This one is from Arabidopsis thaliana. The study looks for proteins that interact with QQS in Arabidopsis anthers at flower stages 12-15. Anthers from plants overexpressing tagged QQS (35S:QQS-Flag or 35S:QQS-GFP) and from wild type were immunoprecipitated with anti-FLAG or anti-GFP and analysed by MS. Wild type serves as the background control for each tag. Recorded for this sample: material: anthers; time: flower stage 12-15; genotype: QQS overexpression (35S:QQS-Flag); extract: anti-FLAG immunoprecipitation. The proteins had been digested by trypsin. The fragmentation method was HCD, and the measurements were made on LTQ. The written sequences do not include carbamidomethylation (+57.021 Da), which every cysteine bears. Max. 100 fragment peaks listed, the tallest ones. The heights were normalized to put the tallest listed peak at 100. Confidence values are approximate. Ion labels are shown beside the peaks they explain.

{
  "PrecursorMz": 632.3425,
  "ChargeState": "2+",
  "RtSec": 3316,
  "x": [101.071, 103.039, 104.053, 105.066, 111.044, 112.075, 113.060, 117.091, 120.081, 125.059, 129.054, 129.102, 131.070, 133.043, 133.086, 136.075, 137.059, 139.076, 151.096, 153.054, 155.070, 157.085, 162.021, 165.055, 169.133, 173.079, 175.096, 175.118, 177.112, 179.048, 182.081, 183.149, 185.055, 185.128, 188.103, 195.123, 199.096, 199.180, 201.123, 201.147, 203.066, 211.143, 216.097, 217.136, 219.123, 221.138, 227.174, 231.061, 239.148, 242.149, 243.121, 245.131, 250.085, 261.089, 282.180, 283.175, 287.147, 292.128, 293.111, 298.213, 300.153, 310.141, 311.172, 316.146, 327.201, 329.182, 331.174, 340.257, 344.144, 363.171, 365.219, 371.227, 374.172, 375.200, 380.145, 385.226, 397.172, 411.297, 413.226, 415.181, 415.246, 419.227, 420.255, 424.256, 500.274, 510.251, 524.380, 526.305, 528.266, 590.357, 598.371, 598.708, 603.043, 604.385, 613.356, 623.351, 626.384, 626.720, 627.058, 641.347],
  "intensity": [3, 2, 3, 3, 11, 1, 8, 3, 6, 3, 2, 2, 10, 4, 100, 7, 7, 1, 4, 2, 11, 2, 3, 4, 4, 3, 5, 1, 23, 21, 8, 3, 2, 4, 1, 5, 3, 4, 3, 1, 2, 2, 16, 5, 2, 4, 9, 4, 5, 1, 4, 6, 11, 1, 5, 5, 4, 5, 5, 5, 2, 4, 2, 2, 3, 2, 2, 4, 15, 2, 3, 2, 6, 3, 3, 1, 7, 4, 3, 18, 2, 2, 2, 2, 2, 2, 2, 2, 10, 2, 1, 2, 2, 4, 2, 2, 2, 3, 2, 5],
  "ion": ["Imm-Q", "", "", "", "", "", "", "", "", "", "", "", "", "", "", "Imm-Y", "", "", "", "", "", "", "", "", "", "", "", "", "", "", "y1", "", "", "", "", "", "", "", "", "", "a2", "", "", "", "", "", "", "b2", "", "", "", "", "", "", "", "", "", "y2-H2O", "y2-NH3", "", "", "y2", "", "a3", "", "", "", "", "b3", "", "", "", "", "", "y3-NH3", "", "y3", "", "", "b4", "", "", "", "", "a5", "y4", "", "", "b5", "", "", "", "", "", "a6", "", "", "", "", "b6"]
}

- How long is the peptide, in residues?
  11 residues.

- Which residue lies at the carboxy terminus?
  Tyrosine, written Y.

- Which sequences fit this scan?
  DDIAIILLSQY (very high)